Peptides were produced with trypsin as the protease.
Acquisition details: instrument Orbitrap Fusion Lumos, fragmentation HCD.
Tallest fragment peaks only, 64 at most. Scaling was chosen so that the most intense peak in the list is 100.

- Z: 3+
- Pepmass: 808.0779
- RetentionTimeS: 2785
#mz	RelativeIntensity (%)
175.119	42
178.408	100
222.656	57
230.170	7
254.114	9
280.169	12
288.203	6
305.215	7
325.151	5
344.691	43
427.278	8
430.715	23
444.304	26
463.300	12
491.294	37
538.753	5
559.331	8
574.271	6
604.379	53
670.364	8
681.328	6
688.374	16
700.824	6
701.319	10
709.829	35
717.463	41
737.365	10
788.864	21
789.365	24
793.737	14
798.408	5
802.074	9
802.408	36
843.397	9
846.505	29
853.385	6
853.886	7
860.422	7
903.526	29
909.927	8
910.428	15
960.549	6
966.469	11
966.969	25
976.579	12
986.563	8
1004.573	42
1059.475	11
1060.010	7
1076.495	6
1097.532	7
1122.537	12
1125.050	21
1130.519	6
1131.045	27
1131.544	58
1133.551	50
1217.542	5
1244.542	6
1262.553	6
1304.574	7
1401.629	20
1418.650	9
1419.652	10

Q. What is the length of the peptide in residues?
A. It has 19 residues.

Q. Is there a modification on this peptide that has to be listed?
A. Yes, the peptide carries a TMTpro tag on the N-terminus.

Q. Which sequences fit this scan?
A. [TMTpro]-WLLEGTPSSASEGDEDLRR (0.99)

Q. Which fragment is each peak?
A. 175.119: y1; 222.656: y3²⁺; 280.169: y4²⁺; 305.215: cleaved tag; 344.691: y5²⁺; 427.278: y3-NH3; 430.715: y7²⁺; 444.304: y3; 463.300: a1; 491.294: b1; 538.753: y9²⁺; 559.331: y4; 574.271: y10²⁺; 604.379: b2; 670.364: y5-H2O; 688.374: y5; 700.824: y13-H2O²⁺; 701.319: y13-NH3²⁺; 709.829: y13²⁺; 717.463: b3; 788.864: y15²⁺; 789.365: y15²⁺ isotope; 802.074: precursor-H2O³⁺; 802.408: precursor-NH3³⁺; 843.397: y7-NH3; 846.505: b4; 853.385: y16²⁺; 853.886: y16²⁺ isotope; 860.422: y7; 903.526: b5; 909.927: y17²⁺; 910.428: y17²⁺ isotope; 966.469: y18²⁺; 966.969: y18²⁺ isotope; 976.579: a6; 986.563: b6-H2O; 1004.573: b6; 1059.475: y9-NH3; 1076.495: y9; 1217.542: y11-NH3; 1304.574: y12-NH3; 1401.629: y13-NH3; 1418.650: y13; 1419.652: y13 isotope

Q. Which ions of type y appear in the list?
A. y1, y3, y4, y5, y7, y9, y10, y13, y15, y16, y17 and y18.

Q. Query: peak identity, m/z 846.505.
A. The ion observed at m/z 846.505 is b4. It represents the first 4 residues (WLLE), charge 1+.

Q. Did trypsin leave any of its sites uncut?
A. 1 skipped, after R18.

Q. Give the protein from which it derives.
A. Paralemmin-1 (PALM, O75781), residues 54 to 72.